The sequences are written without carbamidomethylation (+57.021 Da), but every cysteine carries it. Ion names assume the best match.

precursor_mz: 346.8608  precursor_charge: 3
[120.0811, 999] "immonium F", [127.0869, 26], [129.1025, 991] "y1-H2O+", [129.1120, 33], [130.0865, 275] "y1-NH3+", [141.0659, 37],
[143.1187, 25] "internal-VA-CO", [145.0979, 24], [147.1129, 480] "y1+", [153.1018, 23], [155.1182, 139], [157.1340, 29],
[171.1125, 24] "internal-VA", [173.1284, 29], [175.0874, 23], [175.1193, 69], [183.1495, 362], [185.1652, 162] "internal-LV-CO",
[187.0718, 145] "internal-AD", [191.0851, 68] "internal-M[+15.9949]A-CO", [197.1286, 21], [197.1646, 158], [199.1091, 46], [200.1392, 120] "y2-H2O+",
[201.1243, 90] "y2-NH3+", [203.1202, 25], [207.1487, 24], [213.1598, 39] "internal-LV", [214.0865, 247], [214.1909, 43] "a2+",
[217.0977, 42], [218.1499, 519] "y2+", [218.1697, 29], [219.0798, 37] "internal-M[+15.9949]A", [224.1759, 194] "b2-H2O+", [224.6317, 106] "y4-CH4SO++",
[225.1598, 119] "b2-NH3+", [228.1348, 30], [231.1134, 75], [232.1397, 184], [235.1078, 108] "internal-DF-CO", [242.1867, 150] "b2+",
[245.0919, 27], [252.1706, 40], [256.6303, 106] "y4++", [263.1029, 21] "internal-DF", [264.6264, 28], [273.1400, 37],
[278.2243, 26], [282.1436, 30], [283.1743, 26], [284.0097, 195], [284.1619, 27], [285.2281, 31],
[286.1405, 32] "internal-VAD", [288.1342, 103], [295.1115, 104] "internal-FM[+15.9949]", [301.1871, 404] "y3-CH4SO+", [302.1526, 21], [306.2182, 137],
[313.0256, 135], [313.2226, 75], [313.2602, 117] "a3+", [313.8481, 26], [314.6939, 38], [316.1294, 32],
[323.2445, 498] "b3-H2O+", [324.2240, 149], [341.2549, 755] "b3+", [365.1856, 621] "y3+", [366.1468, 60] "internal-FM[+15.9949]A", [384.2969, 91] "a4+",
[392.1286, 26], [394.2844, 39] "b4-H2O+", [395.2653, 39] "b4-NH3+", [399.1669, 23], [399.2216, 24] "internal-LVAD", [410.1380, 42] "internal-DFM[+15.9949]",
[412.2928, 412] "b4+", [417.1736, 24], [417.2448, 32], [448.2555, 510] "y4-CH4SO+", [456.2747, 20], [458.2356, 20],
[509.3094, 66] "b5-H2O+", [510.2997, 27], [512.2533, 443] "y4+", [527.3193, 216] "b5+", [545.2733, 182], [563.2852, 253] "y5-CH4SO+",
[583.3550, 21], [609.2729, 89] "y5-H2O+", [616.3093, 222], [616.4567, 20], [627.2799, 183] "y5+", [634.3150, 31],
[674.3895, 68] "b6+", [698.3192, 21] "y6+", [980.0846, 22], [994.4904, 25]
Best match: KLVADFM[+15.9949]AK [firm, 99%]
Mods: oxidation on M7
Precursor error: +2.5 ppm
Share of listed intensity explained: 74%
Cleavages seen: 7 of 8
Order not shown by the fragments: K1-L2

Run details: Biological source: Homo sapiens. Fragmentation mode: HCD.